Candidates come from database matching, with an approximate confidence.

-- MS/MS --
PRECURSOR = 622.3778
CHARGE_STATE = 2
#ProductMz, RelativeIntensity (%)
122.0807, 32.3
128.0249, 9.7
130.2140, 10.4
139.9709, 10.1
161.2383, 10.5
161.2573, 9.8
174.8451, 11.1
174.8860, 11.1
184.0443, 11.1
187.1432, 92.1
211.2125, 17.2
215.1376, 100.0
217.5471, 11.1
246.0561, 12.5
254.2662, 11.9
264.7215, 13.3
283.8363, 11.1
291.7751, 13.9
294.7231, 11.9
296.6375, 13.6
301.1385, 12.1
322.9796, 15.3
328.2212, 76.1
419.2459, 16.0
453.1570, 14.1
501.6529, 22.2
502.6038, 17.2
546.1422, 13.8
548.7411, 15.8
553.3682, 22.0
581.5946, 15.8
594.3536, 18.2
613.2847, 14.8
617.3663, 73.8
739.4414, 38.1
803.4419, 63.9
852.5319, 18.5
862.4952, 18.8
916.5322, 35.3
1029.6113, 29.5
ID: TLLIWPLIM[+15.9949]K (0.90)
Monoisotopic mass: 1242.7410 Da | Explained intensity: 56% | Bonds covered: 4 of 9 | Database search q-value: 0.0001 | Residues the ladder does not order: T1-L2, P6-K10
Peak identities: 215.1376 = b2 | 187.1432 = a2 | 328.2212 = b3 | 617.3663 = y5 | 803.4419 = y6 | 739.4414 = y6-CH4SO | 916.5322 = y7 | 1029.6113 = y8 | 553.3682 = y5-CH4SO | 852.5319 = y7-CH4SO

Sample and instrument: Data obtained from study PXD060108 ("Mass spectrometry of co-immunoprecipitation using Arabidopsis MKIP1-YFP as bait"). Sample: Arabidopsis thaliana. Co-immunoprecipitation with anti-YFP beads coupled to shotgun proteomics was used to identify proteins bound to the plastid protein MKIP1 in Arabidopsis lines expressing MKIP1-YFP, with untransformed wild-type (Col-0) plants as controls. Three independent experiments with multiple replicate plants were analysed separately. Sample details: strain: Col-0; extract: anti-YFP co-immunoprecipitate. Digestion was done with trypsin. Acquisition was done on Q Exactive. Charge deconvolution was applied to those fragments whose charge was readable.